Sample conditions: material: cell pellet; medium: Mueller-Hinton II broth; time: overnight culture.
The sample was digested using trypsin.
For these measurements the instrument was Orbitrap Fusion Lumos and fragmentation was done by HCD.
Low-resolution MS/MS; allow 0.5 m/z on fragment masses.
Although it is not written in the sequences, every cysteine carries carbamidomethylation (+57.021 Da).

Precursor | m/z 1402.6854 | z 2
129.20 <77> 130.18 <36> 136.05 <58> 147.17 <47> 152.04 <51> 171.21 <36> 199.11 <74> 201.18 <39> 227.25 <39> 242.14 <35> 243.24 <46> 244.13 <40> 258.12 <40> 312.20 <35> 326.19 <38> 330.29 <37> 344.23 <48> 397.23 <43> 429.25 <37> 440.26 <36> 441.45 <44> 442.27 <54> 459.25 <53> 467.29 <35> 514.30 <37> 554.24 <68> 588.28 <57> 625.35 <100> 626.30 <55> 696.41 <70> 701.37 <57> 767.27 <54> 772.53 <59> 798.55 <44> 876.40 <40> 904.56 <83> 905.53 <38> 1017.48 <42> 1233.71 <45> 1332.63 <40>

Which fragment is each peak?
b6 (625.35), b9 (904.56), b7 (696.41), b5 (554.24), y7 (772.53), y5 (588.28), y6 (701.37), b8 (767.27), y4 (459.25), y1 (147.17), b12 (1233.71), b10 (1017.48), b13 (1332.63), b9 13C (905.53), y2-H2O (242.14)

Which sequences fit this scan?
(-17.03)-QVIDDAAAHLSEVAQGDDVDAIEQAIK
Confidence: 98%

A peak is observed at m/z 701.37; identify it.
m/z 701.37, ion y6, the last 6 residues (IEQAIK), charge 1+.

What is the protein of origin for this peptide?
Chaperone protein HscA (hscA, P0A6Z2), residues 560 to 586.